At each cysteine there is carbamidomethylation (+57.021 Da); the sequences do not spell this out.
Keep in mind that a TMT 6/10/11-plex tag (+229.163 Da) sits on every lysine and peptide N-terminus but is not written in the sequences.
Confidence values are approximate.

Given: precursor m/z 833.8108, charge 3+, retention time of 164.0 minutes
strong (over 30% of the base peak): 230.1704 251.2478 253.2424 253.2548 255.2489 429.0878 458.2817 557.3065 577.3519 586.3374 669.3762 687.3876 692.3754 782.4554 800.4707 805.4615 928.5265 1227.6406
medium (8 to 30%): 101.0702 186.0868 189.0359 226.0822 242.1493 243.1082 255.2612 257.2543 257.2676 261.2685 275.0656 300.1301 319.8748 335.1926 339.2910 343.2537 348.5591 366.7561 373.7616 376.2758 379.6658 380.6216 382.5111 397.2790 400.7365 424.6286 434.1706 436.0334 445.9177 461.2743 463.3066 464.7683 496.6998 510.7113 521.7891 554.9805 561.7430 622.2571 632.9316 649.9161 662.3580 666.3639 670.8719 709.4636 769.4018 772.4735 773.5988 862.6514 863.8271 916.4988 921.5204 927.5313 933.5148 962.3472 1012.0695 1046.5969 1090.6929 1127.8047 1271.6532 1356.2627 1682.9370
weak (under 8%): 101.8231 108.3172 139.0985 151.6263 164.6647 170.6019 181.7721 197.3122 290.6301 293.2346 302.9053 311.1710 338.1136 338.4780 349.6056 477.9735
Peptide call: IN[Deamidated]GATIQNANILLQIDNSK
Chance of being right: 99%
Next best: none
Modifications: deamidation on N2; Matched intensity: 50%; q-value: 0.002; Neutral mass: 2498.411 Da; Order not fixed by the main ion series: G3-A4, N8-N10
Annotation:
376.2758  y(1)
463.3066  y(2)
577.3519  y(3)
692.3754  y(4)
805.4615  y(5)
933.5148  y(6)
1046.5969  y(7)
343.2537  b(1)
458.2817  b(2)
586.3374  b(4)
687.3876  b(5)
800.4707  b(6)
928.5265  b(7)
1227.6406  b(10)
916.4988  y(6)-NH3
1682.9370  y(13)-NH3
669.3762  b(5)-H2O
782.4554  b(6)-H2O
772.4735  a(6)
186.0868  internal NA
242.1493  internal IQ
243.1082  internal QN
300.1301  internal NAN
101.0702  imm. Q
230.1704  intact tag

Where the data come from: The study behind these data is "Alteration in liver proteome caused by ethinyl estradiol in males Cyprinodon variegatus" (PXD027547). The sample material stems from Cyprinodon variegatus. Conditions of this sample: run type: fraction series; material: liver; sex: male; TMT mix: 5 ethinyl estradiol 100 ng/L pools and 5 solvent control (DMSO) pools; time: 7 days exposure. Digestion: trypsin. Instrument = LTQ Orbitrap Elite.